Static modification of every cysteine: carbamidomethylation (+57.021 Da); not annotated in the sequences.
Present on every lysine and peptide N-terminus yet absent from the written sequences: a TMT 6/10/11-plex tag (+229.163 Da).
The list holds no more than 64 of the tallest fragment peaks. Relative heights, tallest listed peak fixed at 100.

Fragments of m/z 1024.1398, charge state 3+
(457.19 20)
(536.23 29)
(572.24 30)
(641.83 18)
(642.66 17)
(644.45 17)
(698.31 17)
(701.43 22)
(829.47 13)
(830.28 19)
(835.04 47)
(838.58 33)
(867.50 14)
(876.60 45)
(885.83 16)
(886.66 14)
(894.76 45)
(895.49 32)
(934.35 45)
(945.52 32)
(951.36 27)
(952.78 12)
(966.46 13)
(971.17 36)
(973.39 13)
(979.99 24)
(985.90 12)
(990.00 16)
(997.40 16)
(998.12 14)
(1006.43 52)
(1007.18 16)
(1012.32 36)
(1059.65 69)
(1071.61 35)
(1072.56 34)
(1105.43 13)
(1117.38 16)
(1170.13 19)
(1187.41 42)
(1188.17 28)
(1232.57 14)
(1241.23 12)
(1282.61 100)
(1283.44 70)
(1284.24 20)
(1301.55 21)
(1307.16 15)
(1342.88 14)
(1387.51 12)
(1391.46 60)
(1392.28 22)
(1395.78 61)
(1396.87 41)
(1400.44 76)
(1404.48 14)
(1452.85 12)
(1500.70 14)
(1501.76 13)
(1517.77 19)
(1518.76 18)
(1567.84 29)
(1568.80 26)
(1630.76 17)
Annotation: y4 (457.19) | y5 (572.24) | b4 (644.45) | y6 or b5 (701.43) | y16-H2O++ (829.47) | y7 (830.28) | b14++ (835.04) | y16++ (838.58) | b15-H2O++ (876.60) | b15++ or y17-H2O++ (885.83) | y17++ (894.76) | y8 (945.52) | y18++ (951.36) | b17++ (971.17) | b18++ (1006.43) | y9 (1059.65) | b9-H3PO4 (1071.61) | y11 (1187.41) | b22-H2O++ (1241.23) | b10 (1282.61) | b10 isotope (1283.44) | y12 (1301.55) | b25-H2O++ (1391.46) | b11 (1395.78) | b11 isotope (1396.87) | b25++ (1400.44) | b12 (1452.85) | b13 (1567.84) | b13 isotope (1568.80)
Best hit: LTLSGS[Phospho]DSVILGDTTNGANDEEDGQPR (45%); LTLSGSDS[Phospho]VILGDTTNGANDEEDGQPR (30%); LTLS[Phospho]GSDSVILGDTTNGANDEEDGQPR (15%); LT[Phospho]LSGSDSVILGDTTNGANDEEDGQPR (5%)
Localization is not certain.
Species: Mus musculus
Measured neutral mass: 3069.398 Da

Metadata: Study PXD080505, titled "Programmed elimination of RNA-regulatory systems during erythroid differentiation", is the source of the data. The study's record names Homo sapiens and Mus musculus. Conditions of this sample: material: sorted blood reticulocytes; method: TMT multiplexed, SPS-MS3 with FAIMS; fraction: BPRP fraction 07. enzyme=trypsin. Fragment ions were generated by CID. Fragment tolerance: 0.5 m/z.